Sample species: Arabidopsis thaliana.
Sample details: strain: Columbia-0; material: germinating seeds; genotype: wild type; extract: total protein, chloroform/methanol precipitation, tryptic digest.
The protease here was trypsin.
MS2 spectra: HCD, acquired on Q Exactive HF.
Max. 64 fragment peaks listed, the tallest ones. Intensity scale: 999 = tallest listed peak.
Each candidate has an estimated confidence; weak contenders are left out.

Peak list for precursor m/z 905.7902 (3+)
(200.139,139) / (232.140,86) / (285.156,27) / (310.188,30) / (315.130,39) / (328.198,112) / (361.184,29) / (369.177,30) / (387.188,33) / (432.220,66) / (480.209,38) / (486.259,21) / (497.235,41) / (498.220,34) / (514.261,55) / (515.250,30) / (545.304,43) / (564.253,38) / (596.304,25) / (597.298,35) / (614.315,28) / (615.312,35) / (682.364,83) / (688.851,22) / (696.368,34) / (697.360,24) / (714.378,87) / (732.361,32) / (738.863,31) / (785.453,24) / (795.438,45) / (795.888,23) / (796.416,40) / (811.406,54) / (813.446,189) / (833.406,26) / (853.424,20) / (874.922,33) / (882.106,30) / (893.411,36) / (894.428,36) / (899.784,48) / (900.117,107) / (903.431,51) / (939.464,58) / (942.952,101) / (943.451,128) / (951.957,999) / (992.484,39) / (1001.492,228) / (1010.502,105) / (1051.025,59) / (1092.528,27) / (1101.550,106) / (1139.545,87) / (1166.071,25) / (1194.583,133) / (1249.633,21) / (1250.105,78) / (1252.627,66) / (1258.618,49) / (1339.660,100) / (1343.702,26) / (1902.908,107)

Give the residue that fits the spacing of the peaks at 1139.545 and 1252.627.
The gap equals 113.082 and corresponds to leucine or isoleucine (L/I), which has a residue mass of 113.084.

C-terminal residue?
Arginine (R)

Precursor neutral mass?
The m/z less the proton mass (1.00728), all multiplied by 3, is 2714.349 Da.

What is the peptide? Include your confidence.
AKQGETVVPGGTGGHSLEAQEHLAEGR
Match confidence: 99%
Lower-ranked matches: none in contention

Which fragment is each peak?
200.14	b2
232.14	y2
310.19	b3-H2O
315.13	int. QGE
328.20	b3
361.18	y3
387.19	int. GETV
432.22	y4
497.24	b5-NH3
514.26	b5
545.30	y5
597.30	b6-H2O
615.31	b6
682.36	y6
688.85	b15++
696.37	b7-H2O
714.38	b7
732.36	b16++
738.86	y13++
785.45	a8
795.44	b8-H2O
795.89	y15++
796.42	b8-NH3
811.41	y7
813.45	b8
853.42	b18++
874.92	y17++
882.11	y26+++
894.43	y18-H2O++
899.78	precursor-H2O+++
900.12	precursor-NH3+++
903.43	y18++
939.46	y8
942.95	y19-H2O++
943.45	y19-NH3++
951.96	y19++
992.48	y9-H2O
1001.49	y20++
1010.50	y9
1051.03	y21++
1101.55	y22++
1139.55	y10
1166.07	y23++
1194.58	y24++
1250.11	y25-NH3++
1252.63	y11
1258.62	y25++
1339.66	y12
1902.91	y19